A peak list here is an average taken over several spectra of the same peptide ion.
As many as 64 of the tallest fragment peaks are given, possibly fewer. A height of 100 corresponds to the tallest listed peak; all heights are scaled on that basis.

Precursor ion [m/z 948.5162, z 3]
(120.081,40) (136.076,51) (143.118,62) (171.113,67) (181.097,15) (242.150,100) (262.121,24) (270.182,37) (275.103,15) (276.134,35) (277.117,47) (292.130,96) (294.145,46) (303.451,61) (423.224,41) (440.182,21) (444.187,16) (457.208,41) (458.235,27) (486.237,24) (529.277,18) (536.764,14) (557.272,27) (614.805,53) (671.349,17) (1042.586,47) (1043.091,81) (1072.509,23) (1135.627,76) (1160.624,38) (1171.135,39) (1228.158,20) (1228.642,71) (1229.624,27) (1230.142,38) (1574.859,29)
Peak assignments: 120.081 = imm F; 143.118 = a2; 171.113 = b2; 242.150 = b3; 262.121 = internal FN; 277.117 = internal FE; 423.224 = y3; 444.187 = internal AGEW; 486.237 = b5-NH3; 557.272 = b6-NH3; 1042.586 = y17(2+); 1043.091 = y17(2+) iso1; 1135.627 = y19(2+); 1160.624 = y9; 1171.135 = y20(2+); 1228.158 = y21(2+); 1574.859 = y13
Putative IDs:
* GIAFNAGEWPLLTLTVPREELIFEK, 90%
Elemental formula: C134H207N31O37
Intensity explained: 52%
Backbone bonds with an ion: 9 of 24

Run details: The sample under study is from Escherichia coli. Spectra were acquired by HCD fragmentation.